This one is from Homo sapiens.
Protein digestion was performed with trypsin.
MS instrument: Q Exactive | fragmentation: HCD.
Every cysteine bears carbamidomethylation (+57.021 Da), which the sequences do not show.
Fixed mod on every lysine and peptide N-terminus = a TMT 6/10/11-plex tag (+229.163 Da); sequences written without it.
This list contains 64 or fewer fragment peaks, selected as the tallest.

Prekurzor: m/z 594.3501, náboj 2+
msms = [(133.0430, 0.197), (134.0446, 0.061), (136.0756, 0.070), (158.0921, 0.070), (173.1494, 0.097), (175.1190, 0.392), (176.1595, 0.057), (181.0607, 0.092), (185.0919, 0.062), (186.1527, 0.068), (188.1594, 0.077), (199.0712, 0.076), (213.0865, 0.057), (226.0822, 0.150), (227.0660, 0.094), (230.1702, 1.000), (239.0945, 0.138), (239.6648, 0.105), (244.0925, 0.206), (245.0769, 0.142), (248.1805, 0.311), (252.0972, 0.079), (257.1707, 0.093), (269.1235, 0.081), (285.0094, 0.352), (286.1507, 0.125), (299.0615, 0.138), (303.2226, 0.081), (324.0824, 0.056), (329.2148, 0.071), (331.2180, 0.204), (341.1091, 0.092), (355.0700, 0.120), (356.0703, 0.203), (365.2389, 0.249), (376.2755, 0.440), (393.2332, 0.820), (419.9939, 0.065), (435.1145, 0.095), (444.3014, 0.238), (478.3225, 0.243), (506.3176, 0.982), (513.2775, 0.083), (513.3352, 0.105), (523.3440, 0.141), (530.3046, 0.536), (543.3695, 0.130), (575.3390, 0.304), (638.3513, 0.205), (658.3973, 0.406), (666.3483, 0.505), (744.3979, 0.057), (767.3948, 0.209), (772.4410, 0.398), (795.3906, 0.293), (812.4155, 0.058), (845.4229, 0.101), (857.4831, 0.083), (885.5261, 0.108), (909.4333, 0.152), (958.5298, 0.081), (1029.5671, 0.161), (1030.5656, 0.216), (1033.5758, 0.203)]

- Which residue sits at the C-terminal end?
  It is arginine (R).

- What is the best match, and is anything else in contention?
  TLVDNIQR
Probability correct: 99%

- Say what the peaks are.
  175.1190: y1
530.3046: y4
744.3979: y6
857.4831: y7
331.2180: b1
444.3014: b2
543.3695: b3
658.3973: b4
772.4410: b5
885.5261: b6
158.0921: y1-NH3
286.1507: y2-NH3
513.2775: y4-NH3
303.2226: a1
230.1702: intact tag

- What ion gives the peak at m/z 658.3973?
  The peak at m/z 658.3973 is b4: the first 4 residues (TLVD), charge 1+.

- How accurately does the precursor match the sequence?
  The error is -1.4 ppm, given a calculated m/z of 594.3509.

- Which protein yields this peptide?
  Phosphatidylinositol 3,4,5-trisphosphate-dependent Rac exchanger 1 protein (PREX1, Q8TCU6), residues 1291 to 1298.